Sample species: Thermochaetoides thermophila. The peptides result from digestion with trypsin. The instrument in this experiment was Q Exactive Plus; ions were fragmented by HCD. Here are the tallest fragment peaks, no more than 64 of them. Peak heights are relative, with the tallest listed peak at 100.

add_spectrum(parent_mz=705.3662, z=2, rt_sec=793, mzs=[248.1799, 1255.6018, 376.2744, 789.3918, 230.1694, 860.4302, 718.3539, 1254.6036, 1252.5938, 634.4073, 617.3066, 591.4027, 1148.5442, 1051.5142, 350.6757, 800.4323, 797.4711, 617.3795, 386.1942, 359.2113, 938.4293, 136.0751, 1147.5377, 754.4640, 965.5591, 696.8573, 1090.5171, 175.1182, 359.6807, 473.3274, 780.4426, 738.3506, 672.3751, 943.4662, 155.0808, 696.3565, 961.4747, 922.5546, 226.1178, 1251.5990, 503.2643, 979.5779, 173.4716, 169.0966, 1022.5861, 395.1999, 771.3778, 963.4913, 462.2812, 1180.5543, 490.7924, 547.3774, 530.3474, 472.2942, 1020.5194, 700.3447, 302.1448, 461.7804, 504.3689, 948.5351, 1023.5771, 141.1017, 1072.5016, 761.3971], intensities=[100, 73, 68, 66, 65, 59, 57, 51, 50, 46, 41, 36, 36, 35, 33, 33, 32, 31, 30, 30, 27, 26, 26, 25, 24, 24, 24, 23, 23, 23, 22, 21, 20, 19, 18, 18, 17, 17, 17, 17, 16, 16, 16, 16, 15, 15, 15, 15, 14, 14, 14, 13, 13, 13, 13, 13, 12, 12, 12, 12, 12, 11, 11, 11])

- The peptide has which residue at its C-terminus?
  Arginine, R.

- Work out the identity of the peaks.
  y(1) +R (175.1182); y(7) (738.3506); y(9) +AQ(deam) (938.4293); y(10) +I (1051.5142); b(1) +(tmt)-E (359.2113); b(2) +I (472.2942); b(4) +AQ(deam) (672.3751); b(5) +Q (800.4323); b(6) +Y (963.4913); b(7) +G (1020.5194); y(3)-NH3 (302.1448); precursor-H2O 2+ (696.3565); imm Y (136.0751); whole tag (230.1694); precursor-H2O 2+ iso1 (696.8573)

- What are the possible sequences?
  (tmt)-EIAQ(deam)QYGAGSR
ID confidence: high

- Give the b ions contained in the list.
  b1, b2, b4, b5, b6 and b7.

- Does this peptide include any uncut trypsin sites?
  None present.

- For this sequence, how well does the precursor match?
  Error +2.1 ppm vs. calculated m/z 705.3648.

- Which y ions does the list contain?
  y1, y7, y9 and y10.